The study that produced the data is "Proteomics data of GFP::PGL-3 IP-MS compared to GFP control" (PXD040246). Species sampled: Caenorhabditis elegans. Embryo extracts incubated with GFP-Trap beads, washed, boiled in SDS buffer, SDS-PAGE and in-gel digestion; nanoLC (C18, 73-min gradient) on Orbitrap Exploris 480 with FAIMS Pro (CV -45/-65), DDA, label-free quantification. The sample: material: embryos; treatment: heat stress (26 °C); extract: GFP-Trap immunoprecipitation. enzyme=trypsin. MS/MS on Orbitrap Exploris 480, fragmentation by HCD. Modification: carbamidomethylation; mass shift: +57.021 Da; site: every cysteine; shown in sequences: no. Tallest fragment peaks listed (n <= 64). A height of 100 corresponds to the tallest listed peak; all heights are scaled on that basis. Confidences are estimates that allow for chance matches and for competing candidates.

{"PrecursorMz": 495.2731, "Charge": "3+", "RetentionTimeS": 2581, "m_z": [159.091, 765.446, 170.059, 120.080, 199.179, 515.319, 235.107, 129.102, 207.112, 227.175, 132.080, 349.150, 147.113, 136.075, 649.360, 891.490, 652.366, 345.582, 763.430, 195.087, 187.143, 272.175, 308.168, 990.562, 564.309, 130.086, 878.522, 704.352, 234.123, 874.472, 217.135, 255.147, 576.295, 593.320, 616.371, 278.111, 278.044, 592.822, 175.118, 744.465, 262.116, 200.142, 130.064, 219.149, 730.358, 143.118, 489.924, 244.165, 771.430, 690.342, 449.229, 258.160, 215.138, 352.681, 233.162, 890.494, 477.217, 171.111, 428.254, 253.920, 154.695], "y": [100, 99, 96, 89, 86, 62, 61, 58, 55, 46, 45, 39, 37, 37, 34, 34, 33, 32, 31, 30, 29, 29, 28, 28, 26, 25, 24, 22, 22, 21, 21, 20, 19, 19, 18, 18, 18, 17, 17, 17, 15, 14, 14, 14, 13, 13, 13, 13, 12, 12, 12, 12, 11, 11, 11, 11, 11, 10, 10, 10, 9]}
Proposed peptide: WLGHVQFTPTGLK, probability 99%
Modified residues: none
Calculated monoisotopic mass: 1482.7983 Da
Explained intensity: 39%
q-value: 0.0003
Peak assignments: 120.080 is F immonium, 129.102 is y1-H2O, 130.086 is y1-NH3, 147.113 is y1, 159.091 is W immonium, 258.160 is y5(2+), 272.175 is a2, 308.168 is int LGH, 352.681 is b6-NH3(2+), 515.319 is y5, 564.309 is y10(2+), 592.822 is y11(2+), 593.320 is b5, 616.371 is y6, 649.360 is y12(2+), 704.352 is b6-NH3, 763.430 is y7, 874.472 is y8-NH3, 891.490 is y8, 990.562 is y9